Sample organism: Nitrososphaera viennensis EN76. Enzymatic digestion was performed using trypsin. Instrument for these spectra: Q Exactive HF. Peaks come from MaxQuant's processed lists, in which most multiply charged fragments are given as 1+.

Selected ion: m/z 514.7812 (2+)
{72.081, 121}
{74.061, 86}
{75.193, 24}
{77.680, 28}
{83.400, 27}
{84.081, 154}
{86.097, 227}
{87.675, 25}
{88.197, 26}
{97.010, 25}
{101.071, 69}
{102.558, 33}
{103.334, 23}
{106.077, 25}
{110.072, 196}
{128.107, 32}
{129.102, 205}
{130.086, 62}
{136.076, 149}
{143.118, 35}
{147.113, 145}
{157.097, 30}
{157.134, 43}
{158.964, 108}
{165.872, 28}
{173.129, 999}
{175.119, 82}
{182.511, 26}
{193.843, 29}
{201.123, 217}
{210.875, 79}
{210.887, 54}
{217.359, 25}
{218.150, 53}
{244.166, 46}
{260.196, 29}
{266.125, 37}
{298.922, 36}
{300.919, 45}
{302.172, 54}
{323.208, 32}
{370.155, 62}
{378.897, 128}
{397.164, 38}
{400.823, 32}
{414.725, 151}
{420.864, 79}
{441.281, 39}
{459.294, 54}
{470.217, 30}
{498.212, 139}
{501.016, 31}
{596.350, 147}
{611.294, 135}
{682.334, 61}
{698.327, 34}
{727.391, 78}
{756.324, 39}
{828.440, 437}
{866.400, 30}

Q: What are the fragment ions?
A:
147.11: y1 +K
218.15: y2 +A
459.29: y4 +QI
596.35: y5 +H
727.39: y6 +M
828.44: y7 +T
414.73: y7++
201.12: b2 +TV
302.17: b3 +T
698.33: b6 +MHQ
129.10: y1-H2O
130.09: y1-NH3
441.28: y4-H2O
74.06: a1
173.13: a2
266.13: internal HQ
370.16: internal TMH
397.16: internal MHQ
498.21: internal TMHQ
72.08: imm V
84.08: imm K-NH3
86.10: imm L/I
101.07: imm Q
110.07: imm H

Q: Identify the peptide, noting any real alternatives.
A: TVTMHQIAK - 0.99

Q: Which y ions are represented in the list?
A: y1, y2, y4, y5, y6 and y7.

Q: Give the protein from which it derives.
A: A-type ATP synthase subunit A (atpA, A0A060HN08), residues 242 to 250.